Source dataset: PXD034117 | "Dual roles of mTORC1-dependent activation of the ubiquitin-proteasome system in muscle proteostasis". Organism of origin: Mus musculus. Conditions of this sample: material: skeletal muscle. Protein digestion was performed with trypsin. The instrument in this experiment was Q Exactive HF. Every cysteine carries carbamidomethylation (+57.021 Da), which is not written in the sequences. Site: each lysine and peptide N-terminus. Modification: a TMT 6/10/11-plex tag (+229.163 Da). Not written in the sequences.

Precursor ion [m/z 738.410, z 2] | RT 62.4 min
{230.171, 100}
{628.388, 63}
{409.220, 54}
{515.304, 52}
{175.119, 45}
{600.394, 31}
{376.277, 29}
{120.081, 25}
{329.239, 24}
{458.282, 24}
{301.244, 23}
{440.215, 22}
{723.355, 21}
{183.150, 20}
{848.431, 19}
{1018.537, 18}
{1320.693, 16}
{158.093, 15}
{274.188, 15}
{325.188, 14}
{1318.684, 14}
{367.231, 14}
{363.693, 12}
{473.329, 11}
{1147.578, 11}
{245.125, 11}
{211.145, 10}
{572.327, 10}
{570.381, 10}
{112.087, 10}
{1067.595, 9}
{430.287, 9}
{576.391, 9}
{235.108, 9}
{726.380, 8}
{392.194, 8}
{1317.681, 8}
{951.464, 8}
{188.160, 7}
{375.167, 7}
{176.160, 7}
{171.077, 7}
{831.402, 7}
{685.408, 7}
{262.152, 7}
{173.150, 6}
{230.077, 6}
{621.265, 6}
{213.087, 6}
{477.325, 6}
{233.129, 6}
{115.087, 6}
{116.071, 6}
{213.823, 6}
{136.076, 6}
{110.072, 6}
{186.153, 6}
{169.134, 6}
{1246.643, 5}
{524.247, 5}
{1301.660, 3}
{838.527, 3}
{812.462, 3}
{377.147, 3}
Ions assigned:
y1+ +R: 175.119
y2+ +S: 262.152
y3+ +F: 409.220
y4+ +D: 524.247
y7+ +PIN: 848.431
y9+ +GL: 1018.537
y10+ +E: 1147.578
b1+ +V: 329.239
b2+ +E: 458.282
b3+ +G: 515.304
b4+ +L: 628.388
b6+ +PI: 838.527
b8+ +ND: 1067.595
y1-NH3+: 158.093
y2-NH3+: 245.125
y3-NH3+: 392.194
y5-NH3+: 621.265
y7-NH3+: 831.402
a1+: 301.244
a2+: 430.287
a4+: 600.394
int LP-CO: 183.150
int LP: 211.145
int ND: 230.077
int FS: 235.108
int PIN: 325.188
int NDF: 377.147
int PIND: 440.215
imm. R-NH3: 112.087
imm. F: 120.081
intact tag: 230.171
Best match: VEGLPINDFSR, near certain
Calculated monoisotopic mass: 1474.7983 Da | Intensity explained: 69% | Protein: Malate dehydrogenase, cytoplasmic (Mdh1, P14152)